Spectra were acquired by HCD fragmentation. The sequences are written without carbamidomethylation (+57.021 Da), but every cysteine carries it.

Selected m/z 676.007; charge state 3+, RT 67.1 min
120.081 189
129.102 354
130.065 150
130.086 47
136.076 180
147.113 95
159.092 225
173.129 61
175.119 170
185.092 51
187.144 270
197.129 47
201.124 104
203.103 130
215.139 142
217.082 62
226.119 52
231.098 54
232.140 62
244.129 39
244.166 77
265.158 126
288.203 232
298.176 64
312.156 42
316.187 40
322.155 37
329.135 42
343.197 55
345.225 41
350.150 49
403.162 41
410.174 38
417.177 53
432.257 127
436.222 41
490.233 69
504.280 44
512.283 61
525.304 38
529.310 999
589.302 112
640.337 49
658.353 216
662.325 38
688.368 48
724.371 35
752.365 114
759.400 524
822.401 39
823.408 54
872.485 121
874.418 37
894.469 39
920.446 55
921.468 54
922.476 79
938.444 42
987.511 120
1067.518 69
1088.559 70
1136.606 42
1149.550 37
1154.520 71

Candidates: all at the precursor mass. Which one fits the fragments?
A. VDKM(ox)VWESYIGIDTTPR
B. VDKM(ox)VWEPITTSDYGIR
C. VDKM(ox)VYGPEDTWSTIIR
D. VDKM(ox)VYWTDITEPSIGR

Result: D, VDKM(ox)VYWTDITEPSIGR. Matching the b and y ions to the spectrum gives 7 for A, 7 for B, 6 for C and 17 for D.

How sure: almost certain, 99%
Peak labels: imm. Y at 136.076, imm. W at 159.092, internal-SI-CO at 173.129, y1 at 175.119, internal-PS at 185.092, internal-IT-CO at 187.144, internal-IT-H2O at 197.129, internal-SI at 201.124, internal-TE-CO at 203.103, internal-IT at 215.139, internal-TD at 217.082, internal-TE at 231.098, y2 at 232.140, internal-DK at 244.129, y5^2 at 265.158, internal-PSI at 298.176, internal-YW-CO at 322.155, b3 at 343.197, y3 at 345.225, internal-YW at 350.150, internal-WTD at 403.162, internal-M(ox)VY at 410.174, y4 at 432.257, b4 at 490.233, y5-NH3 at 512.283, b5-CH4SO at 525.304, y5 at 529.310, b5 at 589.302, y6-H2O at 640.337, y6 at 658.353, b6-CH4SO at 688.368, a6 at 724.371, b6 at 752.365, y7 at 759.400, y8 at 872.485, b7 at 938.444, y9 at 987.511, y10 at 1088.559, b9 at 1154.520